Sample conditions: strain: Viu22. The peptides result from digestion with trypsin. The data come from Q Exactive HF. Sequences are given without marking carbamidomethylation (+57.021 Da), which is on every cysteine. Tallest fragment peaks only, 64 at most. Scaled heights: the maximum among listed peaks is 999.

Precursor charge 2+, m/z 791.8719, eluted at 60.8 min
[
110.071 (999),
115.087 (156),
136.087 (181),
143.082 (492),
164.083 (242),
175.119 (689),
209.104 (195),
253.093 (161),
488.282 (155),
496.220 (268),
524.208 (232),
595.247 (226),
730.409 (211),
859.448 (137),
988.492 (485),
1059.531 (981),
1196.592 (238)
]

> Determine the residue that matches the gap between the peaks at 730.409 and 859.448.
Observed 129.039, residue mass 129.043, matched to glutamate (E).

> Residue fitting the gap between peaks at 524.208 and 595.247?
Observed 71.039, residue mass 71.037, matched to alanine (A).

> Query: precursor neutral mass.
Neutral mass = 2 × (m/z − 1.00728) = 1581.729 Da.

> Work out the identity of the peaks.
175.119  y1 +R
488.282  y4 +EAL
730.409  y6 +IE
859.448  y7 +E
988.492  y8 +E
1059.531  y9 +A
1196.592  y10 +H
143.082  b2 +AA
524.208  b5 +EDH
595.247  b6 +A
115.087  a2
209.104  internal-HA
253.093  internal-DH
110.071  Imm-H

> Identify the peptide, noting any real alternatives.
AAEDHAEEIEEALR
Confidence: high
Not ruled out: none

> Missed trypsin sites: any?
Missed cleavages: none.

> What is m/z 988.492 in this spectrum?
The peak at m/z 988.492 comes from y8, that is, the last 8 residues (EEIEEALR), charge 1+.

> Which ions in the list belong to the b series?
b2, b5 and b6.

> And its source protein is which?
Cell division protein FtsZ (ftsZ, A0A2T7WW93, Microbacterium testaceum), residues 78 to 91.